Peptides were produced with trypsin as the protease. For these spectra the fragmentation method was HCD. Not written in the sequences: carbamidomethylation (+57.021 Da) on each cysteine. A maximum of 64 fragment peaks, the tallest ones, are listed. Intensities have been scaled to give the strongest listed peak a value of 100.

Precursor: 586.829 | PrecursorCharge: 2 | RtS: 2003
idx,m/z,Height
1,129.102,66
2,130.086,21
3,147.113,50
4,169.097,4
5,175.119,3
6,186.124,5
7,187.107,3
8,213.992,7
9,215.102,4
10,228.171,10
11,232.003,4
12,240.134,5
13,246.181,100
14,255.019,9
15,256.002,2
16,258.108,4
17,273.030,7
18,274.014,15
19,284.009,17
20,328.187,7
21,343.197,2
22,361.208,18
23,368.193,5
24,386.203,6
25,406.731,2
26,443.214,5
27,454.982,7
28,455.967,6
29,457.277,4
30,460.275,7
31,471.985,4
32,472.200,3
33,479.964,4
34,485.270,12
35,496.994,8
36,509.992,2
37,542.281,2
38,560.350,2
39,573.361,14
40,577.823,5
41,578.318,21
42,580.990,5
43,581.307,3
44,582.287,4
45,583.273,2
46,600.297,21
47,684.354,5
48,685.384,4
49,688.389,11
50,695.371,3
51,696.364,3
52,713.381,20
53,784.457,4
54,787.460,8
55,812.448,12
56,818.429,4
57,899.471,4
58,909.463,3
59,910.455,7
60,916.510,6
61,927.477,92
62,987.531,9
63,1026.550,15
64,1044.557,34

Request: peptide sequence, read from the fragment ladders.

With m/z 586.829 and charge 2+, the precursor has a neutral mass of 1171.643 Da.

Reading from the C-terminal end, the y series starts at water plus a proton (19.018):
y1 147.113: +128.095 = K
y2 246.181: +99.068 = V
y3 361.208: +115.027 = D
y4 460.275: +99.067 = V
y5 573.361: +113.086 = L/I
y6 688.389: +115.028 = D
y7 787.460: +99.071 = V
y9 987.531: +200.071 = a gap that fits A + E (order open)
y10 1044.557: +57.026 = G
MH+ minus the last y ion: 128.09 = K

b series (read from the N-terminus; start 1.007, a proton):
b2 186.124: +185.117 = a gap that fits G + K (order open)
b4 386.203: +200.079 = a gap that fits A + E (order open)
b5 485.270: +99.067 = V
b6 600.297: +115.027 = D
b7 713.381: +113.084 = L/I
b8 812.448: +99.067 = V
b9 927.477: +115.029 = D
b10 1026.550: +99.073 = V
End of the b ladder to MH+ - H2O: 128.09 = K

So far the sequence reads KG{200.079}VDLVDVK, with masses in place of the unread parts. L = Leu or Ile.

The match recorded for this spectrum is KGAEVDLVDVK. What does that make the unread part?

- AE: calculated 200.080, observed 200.079
The whole peptide comes to 1171.645 Da, against 1171.643 measured.

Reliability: 99%
Peak labels: y1-H2O at 129.102; y1-NH3 at 130.086; y1 at 147.113; b2-NH3 at 169.097; b2 at 186.124; int VD-CO at 187.107; int VD at 215.102; y2-H2O at 228.171; b3-NH3 at 240.134; y2 at 246.181; int GAE at 258.108; int VDL at 328.187; y3-H2O at 343.197; y3 at 361.208; b4-H2O at 368.193; b4 at 386.203; b8++ at 406.731; int DLVD at 443.214; a5 at 457.277; y4 at 460.275; b5 at 485.270; y5 at 573.361; parent-H2O++ at 577.823; parent-NH3++ at 578.318; b6-H2O at 582.287; b6-NH3 at 583.273; b6 at 600.297; a7 at 685.384; y6 at 688.389; b7-H2O at 695.371; b7-NH3 at 696.364; b7 at 713.381; a8 at 784.457; y7 at 787.460; b8 at 812.448; y8-NH3 at 899.471; b9-H2O at 909.463; b9-NH3 at 910.455; b9 at 927.477; y9 at 987.531; b10 at 1026.550; y10 at 1044.557